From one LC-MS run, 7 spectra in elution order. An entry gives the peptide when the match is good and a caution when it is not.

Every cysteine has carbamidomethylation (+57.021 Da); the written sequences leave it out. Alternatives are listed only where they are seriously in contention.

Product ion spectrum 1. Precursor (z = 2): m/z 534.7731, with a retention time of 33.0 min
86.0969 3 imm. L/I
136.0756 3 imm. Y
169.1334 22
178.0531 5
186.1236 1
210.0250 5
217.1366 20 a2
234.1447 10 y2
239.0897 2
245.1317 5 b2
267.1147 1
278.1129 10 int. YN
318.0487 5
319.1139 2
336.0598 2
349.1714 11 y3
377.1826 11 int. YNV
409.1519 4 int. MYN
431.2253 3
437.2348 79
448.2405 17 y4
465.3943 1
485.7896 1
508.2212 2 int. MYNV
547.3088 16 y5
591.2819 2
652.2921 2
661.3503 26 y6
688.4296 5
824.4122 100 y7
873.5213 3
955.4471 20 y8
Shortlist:
1. LMYNVVDSK 0.99
Calculated mass: 1067.5321 Da
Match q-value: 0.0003
Neutral mass: 1067.532 Da

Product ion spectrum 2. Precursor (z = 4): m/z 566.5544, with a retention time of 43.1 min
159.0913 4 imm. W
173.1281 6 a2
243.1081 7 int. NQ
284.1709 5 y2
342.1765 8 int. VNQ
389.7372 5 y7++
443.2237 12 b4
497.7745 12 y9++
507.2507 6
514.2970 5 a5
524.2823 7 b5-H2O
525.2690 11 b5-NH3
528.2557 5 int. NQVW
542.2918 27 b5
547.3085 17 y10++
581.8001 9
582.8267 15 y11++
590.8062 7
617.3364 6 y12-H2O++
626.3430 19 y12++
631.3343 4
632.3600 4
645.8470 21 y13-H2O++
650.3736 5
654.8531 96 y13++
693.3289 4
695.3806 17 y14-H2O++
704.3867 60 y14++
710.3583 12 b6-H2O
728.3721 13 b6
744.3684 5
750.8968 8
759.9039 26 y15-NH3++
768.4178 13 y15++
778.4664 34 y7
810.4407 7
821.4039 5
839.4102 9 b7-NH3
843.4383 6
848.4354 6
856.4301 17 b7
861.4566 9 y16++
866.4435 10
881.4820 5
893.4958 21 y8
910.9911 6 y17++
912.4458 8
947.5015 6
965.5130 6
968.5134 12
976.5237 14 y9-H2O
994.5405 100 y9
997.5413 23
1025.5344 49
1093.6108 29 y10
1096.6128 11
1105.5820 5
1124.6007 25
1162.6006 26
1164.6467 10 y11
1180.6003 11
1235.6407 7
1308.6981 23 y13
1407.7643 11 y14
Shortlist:
1. TVNQVWQVGSAVTDGRPAIHK 0.99
Calculated mass: 2262.1869 Da
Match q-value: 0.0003
Neutral mass: 2262.188 Da

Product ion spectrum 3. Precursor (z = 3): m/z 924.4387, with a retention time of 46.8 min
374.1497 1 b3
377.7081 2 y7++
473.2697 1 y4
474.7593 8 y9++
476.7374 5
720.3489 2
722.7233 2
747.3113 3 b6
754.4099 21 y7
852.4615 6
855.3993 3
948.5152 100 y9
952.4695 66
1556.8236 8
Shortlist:
1. CNVMELSSCVPAISSSTPPPPSPTQK 0.60
2. other 0.40
Neutral mass: 2770.294 Da

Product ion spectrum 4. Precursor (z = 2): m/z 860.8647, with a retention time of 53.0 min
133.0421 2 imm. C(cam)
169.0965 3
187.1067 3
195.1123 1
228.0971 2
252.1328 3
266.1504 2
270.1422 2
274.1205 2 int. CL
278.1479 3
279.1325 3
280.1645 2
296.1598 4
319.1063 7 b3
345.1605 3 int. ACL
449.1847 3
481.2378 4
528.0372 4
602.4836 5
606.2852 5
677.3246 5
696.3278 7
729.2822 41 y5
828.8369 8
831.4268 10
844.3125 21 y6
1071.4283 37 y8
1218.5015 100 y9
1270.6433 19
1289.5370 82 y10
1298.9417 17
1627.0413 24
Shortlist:
1. SACLAFNLDSFCCR 0.90
Calculated mass: 1719.7167 Da
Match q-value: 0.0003
Neutral mass: 1719.715 Da

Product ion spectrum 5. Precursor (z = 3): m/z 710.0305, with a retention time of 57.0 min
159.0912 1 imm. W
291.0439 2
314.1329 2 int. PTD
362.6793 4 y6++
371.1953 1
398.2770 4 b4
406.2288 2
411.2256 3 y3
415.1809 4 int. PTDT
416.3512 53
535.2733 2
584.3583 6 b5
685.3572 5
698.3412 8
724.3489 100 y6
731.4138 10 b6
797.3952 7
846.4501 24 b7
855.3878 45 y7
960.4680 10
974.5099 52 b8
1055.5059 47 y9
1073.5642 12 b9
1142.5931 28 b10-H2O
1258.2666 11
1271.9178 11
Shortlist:
1. KGVIWFDQVSLMPTDTYK 0.99
Calculated mass: 2127.0711 Da
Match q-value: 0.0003
Neutral mass: 2127.070 Da

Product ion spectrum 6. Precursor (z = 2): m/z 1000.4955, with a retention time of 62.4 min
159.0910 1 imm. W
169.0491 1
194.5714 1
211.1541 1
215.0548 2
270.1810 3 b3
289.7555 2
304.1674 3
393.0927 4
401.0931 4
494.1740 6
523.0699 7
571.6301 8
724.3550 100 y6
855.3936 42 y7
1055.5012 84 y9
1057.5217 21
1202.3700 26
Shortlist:
1. GVIWFDQVSLMPTDTYK 0.90
Calculated mass: 1998.9761 Da
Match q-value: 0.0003
Neutral mass: 1998.976 Da

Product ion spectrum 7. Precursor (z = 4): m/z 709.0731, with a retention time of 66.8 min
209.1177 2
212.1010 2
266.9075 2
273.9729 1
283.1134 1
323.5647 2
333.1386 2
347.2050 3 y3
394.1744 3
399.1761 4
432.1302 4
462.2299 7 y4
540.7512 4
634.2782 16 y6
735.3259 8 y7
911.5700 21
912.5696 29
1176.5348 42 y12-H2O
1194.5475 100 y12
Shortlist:
1. GFYTYDAFIAAANSFPGFGTTGDDTAR 0.60
2. other 0.40
Neutral mass: 2832.263 Da

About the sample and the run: Enzymatic digestion was performed using trypsin. Acquisition instrument: Q Exactive.